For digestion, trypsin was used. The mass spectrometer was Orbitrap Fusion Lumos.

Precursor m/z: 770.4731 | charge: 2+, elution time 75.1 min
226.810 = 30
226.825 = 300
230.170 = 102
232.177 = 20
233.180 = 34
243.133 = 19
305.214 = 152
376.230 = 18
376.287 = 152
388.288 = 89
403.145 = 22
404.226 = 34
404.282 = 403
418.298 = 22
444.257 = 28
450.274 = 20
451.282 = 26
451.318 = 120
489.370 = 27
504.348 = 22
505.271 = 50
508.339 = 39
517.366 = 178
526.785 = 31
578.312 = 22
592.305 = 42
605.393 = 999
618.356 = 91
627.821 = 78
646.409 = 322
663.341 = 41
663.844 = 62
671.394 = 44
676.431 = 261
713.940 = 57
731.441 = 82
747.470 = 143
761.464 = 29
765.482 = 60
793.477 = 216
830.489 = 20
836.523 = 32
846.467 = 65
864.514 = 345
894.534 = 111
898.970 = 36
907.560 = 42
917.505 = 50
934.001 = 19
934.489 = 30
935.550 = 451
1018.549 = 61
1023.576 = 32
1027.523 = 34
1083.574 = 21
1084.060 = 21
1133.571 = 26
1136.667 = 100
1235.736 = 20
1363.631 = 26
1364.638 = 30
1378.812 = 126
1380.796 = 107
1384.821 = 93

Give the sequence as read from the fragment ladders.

The precursor is at m/z 770.4731, its charge is 2+, and its neutral mass is 1538.932 Da.

For the y series, read from the C-terminus and start from water plus a proton (19.018):
y1 451.318: +432.300 = K(+304.21)
y2 508.339: +57.021 = G
y3 605.393: +97.054 = P
y4 676.431: +71.038 = A
y5 747.470: +71.039 = A
y6 894.534: +147.064 = F
y7 1023.576: +129.042 = E
y8 1136.667: +113.091 = L/I
Delta (MH+ - last y): 403.27 = V with the terminal +304.21

b series, read from the N-terminus, beginning at a proton (1.007):
b1 404.282: +403.275 = V with the terminal +304.21
b2 517.366: +113.084 = L/I
b3 646.409: +129.043 = E
b4 793.477: +147.068 = F
b5 864.514: +71.037 = A
b6 935.550: +71.036 = A
Step from the last b ion to MH+ less water: 586.38 = residues left unassigned

Sequence matched: [TMTpro]-VLEFAAPGK[TMTpro] (theoretical mass 1538.932 Da). The masses do not tell L from I, so that choice is not read from the ladders.

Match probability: 99%
Peaks accounted for: {"y3+": 605.393, "b6+": 935.550, "b1+": 404.282, "b5+": 864.514, "b3+": 646.409, "y4+": 676.431, "b4+": 793.477, "b2+": 517.366, "intact tag": 305.214, "a1+": 376.287, "y5+": 747.470, "y1+": 451.318, "y6+": 894.534, "y8+": 1136.667, "a4+": 765.482, "a6+": 907.560, "y2+": 508.339, "y7+": 1023.576, "a5+": 836.523, "parent-H2O++": 761.464, "a2+": 489.370, "int. LE": 243.133}